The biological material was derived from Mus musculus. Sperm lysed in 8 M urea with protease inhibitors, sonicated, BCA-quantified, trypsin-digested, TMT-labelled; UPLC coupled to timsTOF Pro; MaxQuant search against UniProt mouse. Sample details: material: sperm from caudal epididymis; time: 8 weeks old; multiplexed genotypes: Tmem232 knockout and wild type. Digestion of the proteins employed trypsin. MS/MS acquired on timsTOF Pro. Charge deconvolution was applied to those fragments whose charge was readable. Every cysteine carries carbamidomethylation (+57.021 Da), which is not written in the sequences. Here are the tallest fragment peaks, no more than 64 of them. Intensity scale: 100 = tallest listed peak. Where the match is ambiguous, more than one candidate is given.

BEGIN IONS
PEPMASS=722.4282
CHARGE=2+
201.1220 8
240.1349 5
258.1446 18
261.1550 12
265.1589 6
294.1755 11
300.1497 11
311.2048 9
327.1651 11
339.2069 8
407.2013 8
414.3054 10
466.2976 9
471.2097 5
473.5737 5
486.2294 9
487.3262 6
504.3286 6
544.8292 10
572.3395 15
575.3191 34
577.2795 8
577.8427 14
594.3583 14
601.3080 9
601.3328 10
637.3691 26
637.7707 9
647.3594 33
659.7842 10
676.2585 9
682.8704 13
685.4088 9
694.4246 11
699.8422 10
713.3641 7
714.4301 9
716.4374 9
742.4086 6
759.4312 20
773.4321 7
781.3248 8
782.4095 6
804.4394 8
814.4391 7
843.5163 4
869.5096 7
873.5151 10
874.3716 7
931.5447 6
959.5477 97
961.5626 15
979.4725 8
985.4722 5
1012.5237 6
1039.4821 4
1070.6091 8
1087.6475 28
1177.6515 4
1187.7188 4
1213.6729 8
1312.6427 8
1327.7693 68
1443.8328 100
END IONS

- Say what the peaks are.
  575.3191 -> y5; 759.4312 -> y7 +LA; 959.5477 -> y9 +SI; 1087.6475 -> y10 +K; 637.3691 -> y12++ +SV; 258.1446 -> b3 +GLS; 572.3395 -> b6 +VKS; 742.4086 -> y7-NH3; 1070.6091 -> y10-NH3; 685.4088 -> y13-NH3++; 240.1349 -> b3-H2O; 339.2069 -> b4-H2O

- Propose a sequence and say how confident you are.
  {"GLSVKSILAELTGR": 0.99}

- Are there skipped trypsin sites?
  The enzyme failed to cut after K5, giving a count of 1.

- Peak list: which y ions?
  y5, y7, y9, y10 and y12.